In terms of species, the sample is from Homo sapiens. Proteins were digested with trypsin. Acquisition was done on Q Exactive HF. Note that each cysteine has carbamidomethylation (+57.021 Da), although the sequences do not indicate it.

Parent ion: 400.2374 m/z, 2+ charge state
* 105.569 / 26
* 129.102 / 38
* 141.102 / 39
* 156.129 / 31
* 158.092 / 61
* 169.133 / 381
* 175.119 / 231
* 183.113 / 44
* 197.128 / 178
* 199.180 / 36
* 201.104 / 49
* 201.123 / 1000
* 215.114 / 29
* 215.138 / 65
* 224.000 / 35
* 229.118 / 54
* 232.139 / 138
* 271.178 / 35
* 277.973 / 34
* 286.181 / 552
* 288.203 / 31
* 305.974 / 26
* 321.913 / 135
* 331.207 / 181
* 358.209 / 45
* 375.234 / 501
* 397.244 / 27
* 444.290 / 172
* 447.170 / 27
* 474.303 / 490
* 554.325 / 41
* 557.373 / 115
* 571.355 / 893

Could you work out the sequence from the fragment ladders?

Taking the precursor at m/z 400.2374 with its charge of 2+, we get a neutral mass of 798.460 Da.

y series, C-terminal residue first, counted from water plus a proton (19.018):
y1 175.119: +156.101 = R
y2 288.203: +113.084 = L/I
y3 375.234: +87.031 = S
y4 474.303: +99.069 = V
y5 571.355: +97.052 = P
Whole peptide (MH+) minus the last y ion: 228.11 = a gap that may be D + L/I, or E + V, or M + P (this step gives no order)

Reading, N- to C-terminus: <228.11>PVSLR (unresolved stretches are given as masses). Mass does not tell L from I, so L stands for either.

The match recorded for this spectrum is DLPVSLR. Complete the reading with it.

228.11 Da is DL, whose residues add up to 228.111.
Calculated mass 798.460 Da; observed 798.460 Da.

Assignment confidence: 99%
Matched peaks:
| m/z | ion |
|---|---|
| 158.09 | y1-NH3+ |
| 169.13 | int(PV-CO) |
| 175.12 | y1+ |
| 197.13 | int(PV) |
| 201.12 | a2+ |
| 229.12 | b2+ |
| 271.18 | y2-NH3+ |
| 286.18 | y5++ |
| 288.20 | y2+ |
| 358.21 | y3-NH3+ |
| 375.23 | y3+ |
| 397.24 | int(LPVS) |
| 474.30 | y4+ |
| 554.33 | y5-NH3+ |
| 571.36 | y5+ |